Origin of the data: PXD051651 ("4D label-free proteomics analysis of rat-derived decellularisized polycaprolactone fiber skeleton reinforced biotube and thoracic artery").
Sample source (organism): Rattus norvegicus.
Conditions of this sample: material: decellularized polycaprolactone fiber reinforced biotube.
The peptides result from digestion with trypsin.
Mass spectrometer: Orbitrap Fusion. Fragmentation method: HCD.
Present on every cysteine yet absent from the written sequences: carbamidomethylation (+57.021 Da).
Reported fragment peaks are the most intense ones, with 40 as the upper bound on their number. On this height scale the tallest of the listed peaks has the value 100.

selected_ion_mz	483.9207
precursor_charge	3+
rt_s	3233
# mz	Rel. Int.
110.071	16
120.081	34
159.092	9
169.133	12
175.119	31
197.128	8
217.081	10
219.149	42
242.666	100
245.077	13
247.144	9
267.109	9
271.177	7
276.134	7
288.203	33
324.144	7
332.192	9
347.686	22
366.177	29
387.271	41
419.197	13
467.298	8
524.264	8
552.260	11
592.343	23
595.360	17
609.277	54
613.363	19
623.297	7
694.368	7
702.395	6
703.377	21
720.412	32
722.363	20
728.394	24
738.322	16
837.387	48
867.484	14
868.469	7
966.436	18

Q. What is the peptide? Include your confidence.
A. {"VEHWGLDEPVLR": 0.99}

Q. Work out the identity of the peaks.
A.
- 110.071: imm(H)
- 159.092: imm(W)
- 169.133: int(PV-CO)
- 175.119: y1
- 197.128: int(PV)
- 217.081: int(DE-CO)
- 242.666: y4^2
- 245.077: int(DE)
- 267.109: int(EH)
- 271.177: y2-NH3
- 288.203: y2
- 324.144: int(HW)
- 366.177: b3
- 387.271: y3
- 419.197: b7^2
- 467.298: y4-NH3
- 524.264: a4
- 552.260: b4
- 595.360: y5-H2O
- 609.277: b5
- 613.363: y5
- 694.368: a6
- 722.363: b6
- 728.394: y6
- 837.387: b7
- 966.436: b8